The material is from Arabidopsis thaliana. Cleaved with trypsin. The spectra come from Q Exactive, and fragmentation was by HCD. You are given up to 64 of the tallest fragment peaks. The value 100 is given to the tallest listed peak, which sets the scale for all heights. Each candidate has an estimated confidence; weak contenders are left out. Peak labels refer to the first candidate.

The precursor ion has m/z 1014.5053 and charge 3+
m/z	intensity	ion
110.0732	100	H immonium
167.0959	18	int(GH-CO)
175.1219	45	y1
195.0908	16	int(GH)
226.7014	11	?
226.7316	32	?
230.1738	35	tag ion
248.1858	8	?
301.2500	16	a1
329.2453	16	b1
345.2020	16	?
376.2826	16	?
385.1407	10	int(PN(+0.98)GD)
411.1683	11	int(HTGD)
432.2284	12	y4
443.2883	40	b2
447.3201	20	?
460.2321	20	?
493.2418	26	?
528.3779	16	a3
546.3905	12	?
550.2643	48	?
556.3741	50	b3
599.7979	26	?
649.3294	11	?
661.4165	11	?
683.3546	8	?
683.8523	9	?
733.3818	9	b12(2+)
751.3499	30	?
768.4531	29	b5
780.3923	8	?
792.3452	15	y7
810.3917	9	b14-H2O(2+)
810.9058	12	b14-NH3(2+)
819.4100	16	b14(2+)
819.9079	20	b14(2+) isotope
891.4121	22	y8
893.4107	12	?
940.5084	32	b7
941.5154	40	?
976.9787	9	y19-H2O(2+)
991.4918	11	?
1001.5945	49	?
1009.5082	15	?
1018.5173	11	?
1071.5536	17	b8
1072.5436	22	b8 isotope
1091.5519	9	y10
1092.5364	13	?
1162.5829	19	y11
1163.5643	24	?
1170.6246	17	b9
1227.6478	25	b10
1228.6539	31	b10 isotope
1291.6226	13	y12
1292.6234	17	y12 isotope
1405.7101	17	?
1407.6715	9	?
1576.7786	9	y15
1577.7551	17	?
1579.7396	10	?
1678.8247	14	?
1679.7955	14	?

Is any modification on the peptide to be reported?
Yep: a TMT 6/10/11-plex tag on the N-terminus, deamidation on N5 and carbamidomethylation on C22.

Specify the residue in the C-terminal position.
Arginine, written R.

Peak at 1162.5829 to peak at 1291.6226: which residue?
The two peaks differ by 129.0397; this matches glutamate (E), residue mass 129.0426.

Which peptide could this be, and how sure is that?
(+229.16)-VNLPN(+0.98)GDMVGHTGDIEATVVAC(+57.02)EAADR (prob. 95%)

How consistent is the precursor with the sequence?
The calculated m/z comes out at 1014.4884, for an error of +16.7 ppm.

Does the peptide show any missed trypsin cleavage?
The peptide contains none.